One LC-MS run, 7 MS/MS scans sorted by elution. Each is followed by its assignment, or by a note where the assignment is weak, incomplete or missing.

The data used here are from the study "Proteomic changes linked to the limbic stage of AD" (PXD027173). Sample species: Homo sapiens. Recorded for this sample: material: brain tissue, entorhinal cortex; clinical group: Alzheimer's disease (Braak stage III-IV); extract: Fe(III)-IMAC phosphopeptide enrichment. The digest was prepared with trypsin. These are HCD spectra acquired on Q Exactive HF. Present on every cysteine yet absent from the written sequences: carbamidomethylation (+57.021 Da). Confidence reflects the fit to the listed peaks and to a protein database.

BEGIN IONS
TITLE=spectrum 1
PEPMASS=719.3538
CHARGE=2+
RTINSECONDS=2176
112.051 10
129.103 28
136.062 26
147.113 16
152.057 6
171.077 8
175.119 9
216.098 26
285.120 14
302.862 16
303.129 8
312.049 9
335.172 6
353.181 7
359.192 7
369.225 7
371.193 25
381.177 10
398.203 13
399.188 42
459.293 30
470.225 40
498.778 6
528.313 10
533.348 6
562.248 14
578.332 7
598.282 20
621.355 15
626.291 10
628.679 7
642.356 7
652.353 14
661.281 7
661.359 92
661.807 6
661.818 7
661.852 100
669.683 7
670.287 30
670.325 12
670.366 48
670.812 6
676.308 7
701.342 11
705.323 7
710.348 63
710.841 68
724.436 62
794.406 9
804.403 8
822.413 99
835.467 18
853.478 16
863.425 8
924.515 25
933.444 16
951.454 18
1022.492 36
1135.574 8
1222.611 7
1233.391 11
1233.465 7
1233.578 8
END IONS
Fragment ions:
y(1): 147.113
y(4): 459.293
y(5): 626.291
y(7): 822.413
y(8): 951.454
y(9): 1022.492
y(10): 1135.574
y(11): 1222.611
b(2): 216.098
b(3): 303.129
y(1)-H2O: 129.103
y(5)-H3PO4: 528.313
y(7)-H3PO4: 724.436
y(7)-H2O: 804.403
y(8)-H3PO4: 853.478
y(8)-H2O: 933.444
y(9)-H3PO4: 924.515
b(3)-H2O: 285.120
b(4)-H2O: 398.203
b(4)-NH3: 399.188
b(5)-NH3: 470.225
b(6)-H2O: 598.282
b(8)-H2O: 794.406
parent-H3PO4++: 670.366
parent-H2O++: 710.348
parent-NH3++: 710.841
internal SSLA: 359.192
internal PVS[Phospho]PSK: 676.308
What it could be:
1. QSSLAEPVS[Phospho]PSKK (near certain)
Theoretical neutral mass: 1436.6912 Da; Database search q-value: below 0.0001; Organism: Homo sapiens; Neutral mass: 1436.693 Da

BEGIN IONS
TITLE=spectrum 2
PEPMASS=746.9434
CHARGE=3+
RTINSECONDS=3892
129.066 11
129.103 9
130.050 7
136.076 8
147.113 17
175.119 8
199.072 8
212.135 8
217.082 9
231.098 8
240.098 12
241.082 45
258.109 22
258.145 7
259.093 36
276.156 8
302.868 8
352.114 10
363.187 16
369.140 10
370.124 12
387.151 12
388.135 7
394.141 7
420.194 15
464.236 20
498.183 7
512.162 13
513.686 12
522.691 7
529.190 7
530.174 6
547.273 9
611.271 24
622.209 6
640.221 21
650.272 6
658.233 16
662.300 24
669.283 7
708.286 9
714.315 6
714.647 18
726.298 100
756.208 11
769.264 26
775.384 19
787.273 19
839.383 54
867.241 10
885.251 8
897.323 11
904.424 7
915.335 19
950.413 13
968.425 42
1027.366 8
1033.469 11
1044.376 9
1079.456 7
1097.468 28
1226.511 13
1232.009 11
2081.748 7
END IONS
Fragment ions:
y(1): 147.113
y(2): 276.156
y(3): 363.187
y(4): 464.236
y(5): 611.271
y(6): 726.298
y(7): 839.383
y(7)++: 420.194
y(8): 968.425
y(9): 1097.468
y(10): 1226.511
b(2): 217.082
b(6): 756.208
b(7): 885.251
y(1)-H2O: 129.103
y(2)-H2O: 258.145
y(5)-CH4SO: 547.273
y(6)-CH4SO: 662.300
y(6)-H2O: 708.286
y(7)-CH4SO: 775.384
y(8)-CH4SO: 904.424
y(8)-H2O: 950.413
y(9)-CH4SO: 1033.469
y(9)-H2O: 1079.456
b(2)-H2O: 199.072
b(5)-H3PO4: 530.174
b(6)-H3PO4: 658.233
b(7)-H3PO4: 787.273
b(7)-H2O: 867.241
b(8)-H3PO4: 915.335
b(9)-H3PO4: 1044.376
internal EE-CO: 231.098
internal QE-H2O: 240.098
internal EE-H2O: 241.082
internal QE: 258.109
internal EE: 259.093
internal EQE-H2O: 369.140
internal EEE-H2O: 370.124
internal EQE: 387.151
internal EEE: 388.135
What it could be:
1. ESES[Phospho]DQEQEEEIDM[Oxidation]TSEK (very likely)
2. ES[Phospho]ESDQEQEEEIDM[Oxidation]TSEK (long shot)
Theoretical neutral mass: 2237.8043 Da; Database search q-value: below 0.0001; Organism: Homo sapiens; Neutral mass: 2237.808 Da

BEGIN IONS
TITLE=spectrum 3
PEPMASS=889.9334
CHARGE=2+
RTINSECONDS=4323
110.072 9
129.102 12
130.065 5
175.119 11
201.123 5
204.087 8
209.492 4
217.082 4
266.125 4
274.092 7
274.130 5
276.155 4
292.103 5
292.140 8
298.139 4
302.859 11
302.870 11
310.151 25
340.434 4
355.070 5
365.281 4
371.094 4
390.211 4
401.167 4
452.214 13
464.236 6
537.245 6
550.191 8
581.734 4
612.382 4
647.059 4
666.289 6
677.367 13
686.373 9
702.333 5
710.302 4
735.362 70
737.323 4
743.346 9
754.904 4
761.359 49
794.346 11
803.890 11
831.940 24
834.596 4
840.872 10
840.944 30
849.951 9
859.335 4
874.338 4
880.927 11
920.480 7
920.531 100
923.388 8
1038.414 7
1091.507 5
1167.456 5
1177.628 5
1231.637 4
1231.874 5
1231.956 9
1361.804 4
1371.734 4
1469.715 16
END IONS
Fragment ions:
y(1): 175.119
y(5): 612.382
y(8): 920.531
y(13): 1469.715
y(13)++: 735.362
y(14)++: 803.890
b(3): 310.151
b(8): 859.335
y(11)-H3PO4: 1177.628
y(13)-H3PO4: 1371.734
y(13)-H3PO4++: 686.373
y(14)-H3PO4++: 754.904
b(3)-H2O: 292.140
b(8)-H3PO4: 761.359
parent-H3PO4++: 840.944
parent-H2O++: 880.927
internal PPSST[Phospho]: 550.191
immonium H: 110.072
What it could be:
1. ATHPPSST[Phospho]PPNPLLNR (toss-up)
2. ATHPPS[Phospho]STPPNPLLNR (long shot)
3. ATHPPSS[Phospho]TPPNPLLNR (long shot)
Organism: Homo sapiens; Neutral mass: 1777.852 Da

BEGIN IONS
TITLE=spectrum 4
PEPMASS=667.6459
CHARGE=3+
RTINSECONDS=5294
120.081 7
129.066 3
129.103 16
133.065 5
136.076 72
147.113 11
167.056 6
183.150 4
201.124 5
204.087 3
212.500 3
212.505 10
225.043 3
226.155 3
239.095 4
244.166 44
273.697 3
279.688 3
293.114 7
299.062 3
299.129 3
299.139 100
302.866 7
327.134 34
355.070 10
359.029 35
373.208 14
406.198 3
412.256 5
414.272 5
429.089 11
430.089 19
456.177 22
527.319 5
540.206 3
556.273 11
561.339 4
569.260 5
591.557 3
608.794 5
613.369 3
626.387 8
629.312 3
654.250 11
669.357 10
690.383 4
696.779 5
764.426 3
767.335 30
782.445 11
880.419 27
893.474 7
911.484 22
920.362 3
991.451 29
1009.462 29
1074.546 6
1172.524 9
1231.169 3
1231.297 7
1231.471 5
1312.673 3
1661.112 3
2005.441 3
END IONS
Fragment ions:
y(1): 147.113
y(2): 244.166
y(4): 414.272
y(5): 561.339
y(6): 690.383
b(5): 527.319
b(6): 626.387
y(1)-H2O: 129.103
y(2)-H2O: 226.155
immonium F: 120.081
What it could be:
1. KVVEAVNSDS[Phospho]DSEFGIPK (long shot)
2. KVVEAVNSDSDS[Phospho]EFGIPK (long shot)
3. KVVEAVNS[Phospho]DSDSEFGIPK (long shot)
Organism: Homo sapiens; Neutral mass: 1999.916 Da

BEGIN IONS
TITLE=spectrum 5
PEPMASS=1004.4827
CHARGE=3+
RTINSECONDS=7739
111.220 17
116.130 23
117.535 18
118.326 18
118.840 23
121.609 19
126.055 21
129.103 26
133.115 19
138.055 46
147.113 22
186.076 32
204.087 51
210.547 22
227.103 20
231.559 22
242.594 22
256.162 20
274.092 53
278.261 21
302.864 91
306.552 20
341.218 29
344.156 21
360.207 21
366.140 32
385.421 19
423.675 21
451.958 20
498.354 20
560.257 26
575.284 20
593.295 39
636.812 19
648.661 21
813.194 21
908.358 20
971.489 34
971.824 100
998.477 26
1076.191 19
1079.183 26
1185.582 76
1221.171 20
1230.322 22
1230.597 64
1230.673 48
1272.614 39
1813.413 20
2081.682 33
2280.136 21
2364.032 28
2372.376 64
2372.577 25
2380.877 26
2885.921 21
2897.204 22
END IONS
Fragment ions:
y(1): 147.113
y(3): 341.218
y(11): 1185.582
y(11)++: 593.295
y(12): 1272.614
y(12)++: 636.812
b(4): 344.156
y(1)-H2O: 129.103
parent-H3PO4+++: 971.824
parent-H2O+++: 998.477
What it could be:
1. ASGQSFEVILKS[Phospho]PSDLSPESPM[Oxidation]LSSPPK (toss-up)
2. ASGQSFEVILKSPS[Phospho]DLSPESPM[Oxidation]LSSPPK (long shot)
3. ASGQS[Phospho]FEVILKSPSDLSPESPM[Oxidation]LSSPPK (long shot)
Neutral mass: 3010.426 Da

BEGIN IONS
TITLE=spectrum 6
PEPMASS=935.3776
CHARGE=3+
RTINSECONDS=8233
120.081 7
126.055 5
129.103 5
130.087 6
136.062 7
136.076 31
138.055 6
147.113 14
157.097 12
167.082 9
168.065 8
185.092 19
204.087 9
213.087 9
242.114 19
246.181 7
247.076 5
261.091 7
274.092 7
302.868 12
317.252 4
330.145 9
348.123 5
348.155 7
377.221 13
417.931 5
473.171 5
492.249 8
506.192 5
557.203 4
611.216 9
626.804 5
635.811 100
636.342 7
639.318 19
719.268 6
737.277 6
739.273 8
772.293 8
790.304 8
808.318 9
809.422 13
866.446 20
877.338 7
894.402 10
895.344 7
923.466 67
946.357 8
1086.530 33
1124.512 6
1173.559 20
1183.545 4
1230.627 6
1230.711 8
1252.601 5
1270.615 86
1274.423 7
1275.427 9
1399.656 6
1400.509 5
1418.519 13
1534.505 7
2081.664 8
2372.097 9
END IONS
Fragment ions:
y(1): 147.113
y(2): 246.181
y(3): 377.221
y(4): 492.249
y(5): 639.318
y(7): 809.422
y(8): 866.446
y(9): 923.466
y(10): 1086.530
y(11): 1173.559
y(12): 1270.615
y(12)++: 635.811
y(13): 1399.656
b(5): 506.192
b(8): 737.277
b(9): 808.318
b(10): 895.344
b(13): 1274.423
b(15): 1534.505
y(1)-H2O: 129.103
y(1)-NH3: 130.087
y(12)-H2O: 1252.601
y(12)-H2O++: 626.804
b(3)-H2O: 242.114
b(8)-H2O: 719.268
b(9)-H2O: 790.304
b(10)-H2O: 877.338
internal PS-CO: 157.097
internal PS-H2O: 167.082
internal PS: 185.092
internal PD: 213.087
internal MD: 247.076
internal ME: 261.091
internal PSY-H2O: 330.145
internal TMD: 348.123
internal PSY: 348.155
internal PDME: 473.171
immonium F: 120.081
immonium Y: 136.076
b(13) M+1: 1275.427
What it could be:
1. ASTMDSSGASS[Phospho]PDMEPSYGGGLFDMVK (very likely)
Theoretical neutral mass: 2803.1064 Da; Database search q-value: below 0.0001; Organism: Homo sapiens; Neutral mass: 2803.111 Da

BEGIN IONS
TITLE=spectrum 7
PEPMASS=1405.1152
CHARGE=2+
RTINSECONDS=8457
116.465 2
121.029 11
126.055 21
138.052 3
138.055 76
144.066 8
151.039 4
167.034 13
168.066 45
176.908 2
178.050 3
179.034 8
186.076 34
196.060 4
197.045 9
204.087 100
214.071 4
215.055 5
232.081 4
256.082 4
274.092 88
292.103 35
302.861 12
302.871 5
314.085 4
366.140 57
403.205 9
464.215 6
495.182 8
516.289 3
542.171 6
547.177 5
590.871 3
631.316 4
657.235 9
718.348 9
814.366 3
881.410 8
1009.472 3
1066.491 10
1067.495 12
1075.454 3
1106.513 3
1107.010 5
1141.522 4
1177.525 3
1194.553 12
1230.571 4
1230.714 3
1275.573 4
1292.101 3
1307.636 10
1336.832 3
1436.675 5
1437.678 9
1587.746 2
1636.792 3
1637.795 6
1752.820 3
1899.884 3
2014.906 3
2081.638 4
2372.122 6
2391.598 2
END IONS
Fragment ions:
y(3): 403.205
y(4): 516.289
y(5): 631.316
y(6): 718.348
y(7): 881.410
y(8): 1009.472
y(9): 1066.491
y(10): 1194.553
y(11): 1307.636
y(12): 1436.675
y(14): 1636.792
y(19)++: 1106.513
y(10)-NH3: 1177.525
y(20)-NH3++: 1141.522
y(23)-NH3++: 1292.101
b(10)-H3PO4: 1075.454
b(12)-H3PO4: 1275.573
y(9) M+1: 1067.495
y(19)++ M+1: 1107.010
y(14) M+1: 1637.795
What it could be:
1. [Acetyl]-S[Phospho]STLSPTDFDSLEIQGQYSDINNR (likely)
2. [Acetyl]-SSTLS[Phospho]PTDFDSLEIQGQYSDINNR (long shot)
Organism: Homo sapiens; Neutral mass: 2808.216 Da